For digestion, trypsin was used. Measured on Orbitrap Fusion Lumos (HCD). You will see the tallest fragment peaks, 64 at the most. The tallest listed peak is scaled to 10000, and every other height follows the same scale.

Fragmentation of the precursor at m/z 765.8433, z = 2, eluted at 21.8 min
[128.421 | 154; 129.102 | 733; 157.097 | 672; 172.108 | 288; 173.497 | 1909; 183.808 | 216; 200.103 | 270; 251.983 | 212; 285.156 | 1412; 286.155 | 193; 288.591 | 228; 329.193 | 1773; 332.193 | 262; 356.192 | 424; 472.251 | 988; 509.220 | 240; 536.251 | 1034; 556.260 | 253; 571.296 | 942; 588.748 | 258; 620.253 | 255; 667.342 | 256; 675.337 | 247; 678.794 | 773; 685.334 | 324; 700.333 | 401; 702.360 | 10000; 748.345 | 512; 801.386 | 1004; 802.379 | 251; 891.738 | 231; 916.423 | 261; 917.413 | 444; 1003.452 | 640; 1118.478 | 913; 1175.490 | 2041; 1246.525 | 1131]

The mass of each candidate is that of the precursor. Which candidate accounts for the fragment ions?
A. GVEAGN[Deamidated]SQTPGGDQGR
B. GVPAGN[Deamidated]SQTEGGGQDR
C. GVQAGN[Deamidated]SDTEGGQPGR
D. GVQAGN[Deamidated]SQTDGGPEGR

(C)

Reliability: 0.99
Assignments:
y12 1175.490
y3 329.193
b3 285.156
y13 1246.525
y8 801.386
y6 571.296
y11 1118.478
y14-H2O^2+ 678.794
a2 129.102
b2 157.097
y10 1003.452
b4 356.192
y7 700.333
int QA-CO 172.108
int QA 200.103
y9 916.423